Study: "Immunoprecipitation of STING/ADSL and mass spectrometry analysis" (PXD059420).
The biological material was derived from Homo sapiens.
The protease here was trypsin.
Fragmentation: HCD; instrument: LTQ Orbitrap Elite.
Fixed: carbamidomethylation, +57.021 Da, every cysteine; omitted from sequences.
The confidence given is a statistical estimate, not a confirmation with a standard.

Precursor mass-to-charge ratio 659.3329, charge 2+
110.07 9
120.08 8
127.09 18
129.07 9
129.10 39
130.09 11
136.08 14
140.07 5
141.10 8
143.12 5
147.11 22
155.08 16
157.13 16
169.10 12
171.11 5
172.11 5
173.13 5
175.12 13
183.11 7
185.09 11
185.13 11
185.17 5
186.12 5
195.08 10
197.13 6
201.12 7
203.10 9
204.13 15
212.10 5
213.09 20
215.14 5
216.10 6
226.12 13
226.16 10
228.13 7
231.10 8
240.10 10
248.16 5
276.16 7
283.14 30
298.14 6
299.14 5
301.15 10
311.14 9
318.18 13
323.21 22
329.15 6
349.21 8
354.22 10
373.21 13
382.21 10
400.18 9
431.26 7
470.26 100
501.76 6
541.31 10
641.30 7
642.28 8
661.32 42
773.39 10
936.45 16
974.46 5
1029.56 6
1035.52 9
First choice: GPQVYTMAPPKE
Probability: 0.99
Modifications: none
Formula: C59H92N14O18S
Theoretical neutral mass: 1316.6435 Da
Precursor mass error: +5.9 ppm
Share of listed intensity explained: 35%
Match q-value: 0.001
Neutral mass: 1316.651 Da
What each peak is: 127.09 -> a2, 136.08 -> immonium Y, 155.08 -> b2, 276.16 -> y2, 283.14 -> b3, 323.21 -> internal-PPK, 354.22 -> a4, 373.21 -> y3, 382.21 -> b4, 470.26 -> y4, 773.39 -> y7, 936.45 -> y8, 1035.52 -> y9